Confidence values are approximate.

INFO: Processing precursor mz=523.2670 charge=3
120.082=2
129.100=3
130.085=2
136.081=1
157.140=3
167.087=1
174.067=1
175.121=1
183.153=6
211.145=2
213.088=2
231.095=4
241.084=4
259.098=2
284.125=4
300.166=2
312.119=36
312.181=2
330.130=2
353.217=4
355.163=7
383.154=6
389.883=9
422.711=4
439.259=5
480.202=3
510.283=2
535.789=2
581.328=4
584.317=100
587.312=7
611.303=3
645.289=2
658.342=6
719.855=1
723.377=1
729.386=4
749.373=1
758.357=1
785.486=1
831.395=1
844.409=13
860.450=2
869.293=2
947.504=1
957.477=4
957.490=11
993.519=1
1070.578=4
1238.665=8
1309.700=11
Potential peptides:
1. EEAAPLIDAAFQHR [99%]
Modified residues: none; Calculated mass: 1566.7791 Da; Share of listed intensity explained: 80%; Bond coverage: 11 of 13; From protein: Topless-related protein (CEY00_Acc07803, A0A2R6RD71); Location: 796-809; Observed mass: 1566.779 Da; Residues whose order the peaks leave open: F11-Q12
Ions assigned: imm F at 120.082, y1+ at 175.121, internal-PL at 211.145, a2+ at 231.095, b2-H2O+ at 241.084, b2+ at 259.098, b3-H2O+ at 312.119, y2+ at 312.181, b3+ at 330.130, internal-AAPL at 353.217, b4-H2O+ at 383.154, y7++ at 422.711, internal-PLID at 439.259, b5-H2O+ at 480.202, y9++ at 535.789, internal-PLIDAA at 581.328, y10++ at 584.317, y4+ at 587.312, b6+ at 611.303, y5+ at 658.342, y6+ at 729.386, y7+ at 844.409, y8+ at 957.490, y9+ at 1070.578, y11+ at 1238.665, y12+ at 1309.700

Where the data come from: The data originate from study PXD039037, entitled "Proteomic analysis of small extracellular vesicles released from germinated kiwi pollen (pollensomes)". The sample analysed here came from Actinidia chinensis. Enzyme used for proteolysis: trypsin. The instrument was TripleTOF 6600.